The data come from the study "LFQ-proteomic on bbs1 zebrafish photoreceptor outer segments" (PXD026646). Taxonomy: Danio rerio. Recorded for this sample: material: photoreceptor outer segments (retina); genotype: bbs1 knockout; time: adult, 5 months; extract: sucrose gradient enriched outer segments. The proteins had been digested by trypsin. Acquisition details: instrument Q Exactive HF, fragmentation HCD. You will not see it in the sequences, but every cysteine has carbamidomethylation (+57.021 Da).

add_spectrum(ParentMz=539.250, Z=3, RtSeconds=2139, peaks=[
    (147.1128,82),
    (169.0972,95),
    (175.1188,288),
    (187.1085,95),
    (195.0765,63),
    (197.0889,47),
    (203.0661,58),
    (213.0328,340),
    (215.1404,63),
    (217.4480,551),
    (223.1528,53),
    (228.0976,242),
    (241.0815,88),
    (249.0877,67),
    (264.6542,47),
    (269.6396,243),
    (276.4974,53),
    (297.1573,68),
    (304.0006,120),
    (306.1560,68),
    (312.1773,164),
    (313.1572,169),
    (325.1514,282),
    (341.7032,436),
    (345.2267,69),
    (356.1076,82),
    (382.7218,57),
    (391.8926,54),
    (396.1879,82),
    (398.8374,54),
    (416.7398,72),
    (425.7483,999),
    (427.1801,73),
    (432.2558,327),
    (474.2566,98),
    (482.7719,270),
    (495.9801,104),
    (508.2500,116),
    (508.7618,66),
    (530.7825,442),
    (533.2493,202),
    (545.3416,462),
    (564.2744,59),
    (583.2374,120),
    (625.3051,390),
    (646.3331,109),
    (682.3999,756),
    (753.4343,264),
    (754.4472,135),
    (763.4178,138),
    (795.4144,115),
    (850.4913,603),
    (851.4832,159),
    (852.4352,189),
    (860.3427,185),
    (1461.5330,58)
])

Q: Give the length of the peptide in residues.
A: It contains 14 residues.

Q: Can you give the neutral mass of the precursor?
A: In daltons, 1614.728, from (m/z − 1.00728) × 3.

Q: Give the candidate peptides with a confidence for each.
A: QEDVEYGGLSPEHR
Estimated confidence: 99%

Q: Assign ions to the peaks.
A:
175.1188: y1
241.0815: b2-NH3
269.6396: y4++
312.1773: y2
313.1572: y5++
356.1076: b3-NH3
508.2500: y9++
533.2493: precursor-H2O+++
583.2374: b5-H2O
625.3051: y5
795.4144: y7
852.4352: y8
860.3427: b8-H2O

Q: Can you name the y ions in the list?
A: y1, y2, y4, y5, y7, y8 and y9.

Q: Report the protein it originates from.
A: P-type phospholipid transporter (abca4b, F1R045), residues 905 to 918.

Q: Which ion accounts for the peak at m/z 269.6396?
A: The peak at m/z 269.6396 is the ion y4++, which here means the last 4 residues (PEHR), charge 2+.